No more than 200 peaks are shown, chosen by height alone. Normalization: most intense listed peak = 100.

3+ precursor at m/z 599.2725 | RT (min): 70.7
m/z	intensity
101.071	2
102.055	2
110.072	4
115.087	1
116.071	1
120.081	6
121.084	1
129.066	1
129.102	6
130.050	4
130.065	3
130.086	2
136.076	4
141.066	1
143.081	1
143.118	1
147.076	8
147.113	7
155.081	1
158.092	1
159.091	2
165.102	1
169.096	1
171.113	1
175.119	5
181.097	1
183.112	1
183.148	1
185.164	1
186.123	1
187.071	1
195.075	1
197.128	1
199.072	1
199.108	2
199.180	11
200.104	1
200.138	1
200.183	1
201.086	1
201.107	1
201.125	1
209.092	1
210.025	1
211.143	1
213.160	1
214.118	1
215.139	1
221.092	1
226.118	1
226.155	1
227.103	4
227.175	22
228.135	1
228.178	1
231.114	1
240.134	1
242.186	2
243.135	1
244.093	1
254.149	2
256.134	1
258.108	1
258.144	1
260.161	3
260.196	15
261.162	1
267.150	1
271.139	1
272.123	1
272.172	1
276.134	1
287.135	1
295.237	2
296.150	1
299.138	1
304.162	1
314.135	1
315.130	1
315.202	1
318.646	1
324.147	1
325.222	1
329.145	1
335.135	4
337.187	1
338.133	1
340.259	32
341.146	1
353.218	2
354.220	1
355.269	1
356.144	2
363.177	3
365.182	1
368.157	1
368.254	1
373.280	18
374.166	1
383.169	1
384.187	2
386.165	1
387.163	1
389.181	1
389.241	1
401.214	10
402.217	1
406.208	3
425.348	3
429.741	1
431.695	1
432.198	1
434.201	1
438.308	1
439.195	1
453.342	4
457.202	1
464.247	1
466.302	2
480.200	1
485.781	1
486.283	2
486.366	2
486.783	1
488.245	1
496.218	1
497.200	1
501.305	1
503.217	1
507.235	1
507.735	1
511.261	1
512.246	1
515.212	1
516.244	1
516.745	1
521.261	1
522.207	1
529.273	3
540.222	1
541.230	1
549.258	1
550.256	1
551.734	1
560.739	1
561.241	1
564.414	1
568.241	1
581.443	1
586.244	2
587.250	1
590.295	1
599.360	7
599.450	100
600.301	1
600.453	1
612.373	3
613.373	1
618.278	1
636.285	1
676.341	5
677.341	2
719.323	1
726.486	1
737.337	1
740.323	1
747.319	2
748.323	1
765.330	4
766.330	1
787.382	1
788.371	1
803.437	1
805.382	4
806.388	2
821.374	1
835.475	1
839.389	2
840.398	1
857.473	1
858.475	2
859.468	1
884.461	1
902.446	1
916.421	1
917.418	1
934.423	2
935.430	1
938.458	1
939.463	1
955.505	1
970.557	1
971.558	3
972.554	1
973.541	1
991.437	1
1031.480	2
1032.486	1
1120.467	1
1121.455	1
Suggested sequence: PQHWSEPEEFQPER 0.99
Mods: none
Chemical formula: C80H110N22O26
Calculated monoisotopic mass: 1794.7962 Da
Precursor mass error: -0.3 ppm
Matched intensity: 21%
Cleavages seen: 12 of 13
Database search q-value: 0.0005
Source protein: Cytochrome P450 3A11 (Cyp3a11, Q64459)
Protein positions: 406-419
Organism: Mus musculus
Termini: one end was not made by the enzyme
Residues the ladder does not order: P1-Q2
Peak identities: 175.12: y1, 304.16: y2, 401.21: y3, 529.27: y4, 676.34: y5, 805.38: y6, 934.42: y7, 1031.48: y8, 516.24: y8²⁺, 226.12: b2, 363.18: b3, 549.26: b4, 636.29: b5, 318.65: b5²⁺, 765.33: b6, 383.17: b6²⁺, 431.70: b7²⁺, 496.22: b8²⁺, 1120.47: b9, 560.74: b9²⁺, 158.09: y1-NH3, 287.14: y2-NH3, 384.19: y3-NH3, 511.26: y4-H2O, 512.25: y4-NH3, 256.13: y4-H2O²⁺, 916.42: y7-H2O, 507.24: y8-H2O²⁺, 209.09: b2-NH3, 618.28: b5-H2O, 747.32: b6-H2O, 374.17: b6-H2O²⁺, 551.73: b9-H2O²⁺, 521.26: a4, 737.34: a6, 314.14: int(SEP), 338.13: int(EPE-H2O), 356.14: int(EPE), 503.22: int(PEEF), 540.22: int(HWSE), 101.07: imm(Q), 102.06: imm(E), 110.07: imm(H), 120.08: imm(F), 159.09: imm(W), 121.08: imm(F) 13C, 402.22: y3 13C, 432.20: b7²⁺ 13C, 507.74: y8-H2O²⁺ 13C, 516.75: y8²⁺ 13C, 561.24: b9²⁺ 13C, 677.34: y5 13C, 748.32: b6-H2O 13C, 766.33: b6 13C, 806.39: y6 13C, 917.42: y7-H2O 13C, 935.43: y7 13C, 1032.49: y8 13C

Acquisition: The biological source of the sample is Mus musculus. Conditions of this sample: genotype: wild type; material: intestine; extract: integral membrane fraction (carbonate-extracted); time: adult. The digesting enzyme was trypsin.